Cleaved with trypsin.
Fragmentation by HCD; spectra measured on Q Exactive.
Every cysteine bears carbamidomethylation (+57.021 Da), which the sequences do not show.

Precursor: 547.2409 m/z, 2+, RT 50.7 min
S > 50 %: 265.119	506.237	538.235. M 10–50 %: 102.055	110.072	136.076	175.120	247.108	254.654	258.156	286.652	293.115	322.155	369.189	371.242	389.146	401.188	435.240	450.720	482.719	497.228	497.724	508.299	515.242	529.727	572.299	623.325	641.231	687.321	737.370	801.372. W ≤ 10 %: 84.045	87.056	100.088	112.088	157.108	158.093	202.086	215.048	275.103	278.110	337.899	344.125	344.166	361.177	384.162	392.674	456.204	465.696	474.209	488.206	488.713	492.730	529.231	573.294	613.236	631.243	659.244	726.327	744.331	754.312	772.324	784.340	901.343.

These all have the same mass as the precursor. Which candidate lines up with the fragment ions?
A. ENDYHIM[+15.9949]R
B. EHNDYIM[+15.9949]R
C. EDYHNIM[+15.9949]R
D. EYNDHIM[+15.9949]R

The answer is D.

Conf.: 0.99
Annotation: 84.045 immonium E-H2O; 87.056 immonium N; 102.055 a(1); 110.072 immonium H; 112.088 immonium R-NH3; 136.076 immonium Y; 157.108 y(1)-H2O; 158.093 y(1)-NH3; 175.120 y(1); 254.654 y(4)-CH4SO 2+; 258.156 y(2)-CH4SO; 265.119 a(2); 275.103 b(2)-H2O; 286.652 y(4) 2+; 293.115 b(2); 322.155 y(2); 344.166 y(5) 2+; 369.189 y(6)-CH4SO 2+; 371.242 y(3)-CH4SO; 389.146 b(3)-H2O; 392.674 y(6)-NH3 2+; 401.188 y(6) 2+; 435.240 y(3); 450.720 y(7)-CH4SO 2+; 474.209 y(7)-NH3 2+; 482.719 y(7) 2+; 508.299 y(4)-CH4SO; 515.242 precursor-CH4SO 2+; 538.235 precursor-H2O 2+; 572.299 y(4); 623.325 y(5)-CH4SO; 641.231 b(5)-H2O; 659.244 b(5); 687.321 y(5); 737.370 y(6)-CH4SO; 744.331 a(6); 754.312 b(6)-H2O; 772.324 b(6); 784.340 y(6)-NH3; 801.372 y(6); 901.343 b(7)-H2O